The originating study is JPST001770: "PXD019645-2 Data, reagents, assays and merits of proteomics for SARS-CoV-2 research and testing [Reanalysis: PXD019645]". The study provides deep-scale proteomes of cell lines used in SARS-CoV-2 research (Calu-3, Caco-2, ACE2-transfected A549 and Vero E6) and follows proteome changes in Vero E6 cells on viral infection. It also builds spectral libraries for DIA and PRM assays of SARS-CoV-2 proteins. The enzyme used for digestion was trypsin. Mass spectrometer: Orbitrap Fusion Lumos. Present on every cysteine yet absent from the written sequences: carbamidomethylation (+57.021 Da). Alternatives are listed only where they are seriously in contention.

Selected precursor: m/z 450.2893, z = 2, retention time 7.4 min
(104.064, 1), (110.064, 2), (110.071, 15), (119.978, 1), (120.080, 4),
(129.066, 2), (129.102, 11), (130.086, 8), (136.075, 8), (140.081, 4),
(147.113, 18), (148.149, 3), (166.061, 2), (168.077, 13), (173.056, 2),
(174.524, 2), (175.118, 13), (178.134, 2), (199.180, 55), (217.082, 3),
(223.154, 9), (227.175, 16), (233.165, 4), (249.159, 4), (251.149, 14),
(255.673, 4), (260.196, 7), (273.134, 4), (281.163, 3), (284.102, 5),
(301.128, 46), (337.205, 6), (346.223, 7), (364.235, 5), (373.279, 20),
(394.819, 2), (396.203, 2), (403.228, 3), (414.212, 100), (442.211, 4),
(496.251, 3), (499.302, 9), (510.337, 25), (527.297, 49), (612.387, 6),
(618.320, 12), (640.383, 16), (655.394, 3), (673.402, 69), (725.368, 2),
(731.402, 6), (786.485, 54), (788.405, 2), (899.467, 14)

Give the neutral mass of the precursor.
Result 898.564 Da; calc: (m/z − 1.00728) × 2.

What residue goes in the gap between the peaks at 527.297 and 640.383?
The gap equals 113.086 and corresponds to leucine or isoleucine (L/I), which has a residue mass of 113.084.

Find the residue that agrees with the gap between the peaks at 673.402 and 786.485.
The gap equals 113.083 and corresponds to leucine or isoleucine (L/I), which has a residue mass of 113.084.

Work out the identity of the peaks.
110.071 -> immonium H, 129.102 -> y(1)-H2O, 130.086 -> y(1)-NH3, 136.075 -> immonium Y, 147.113 -> y(1), 199.180 -> a(2), 223.154 -> internal HI-CO, 227.175 -> b(2), 251.149 -> internal HI, 255.673 -> y(4)++, 260.196 -> y(2), 273.134 -> internal YH-CO, 301.128 -> internal YH, 337.205 -> y(5)++, 364.235 -> internal HII, 373.279 -> y(3), 414.212 -> internal LYH, 499.302 -> a(4), 510.337 -> y(4), 527.297 -> b(4), 612.387 -> a(5), 640.383 -> b(5), 673.402 -> y(5), 786.485 -> y(6)

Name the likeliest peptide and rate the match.
ILYHIIK - 98%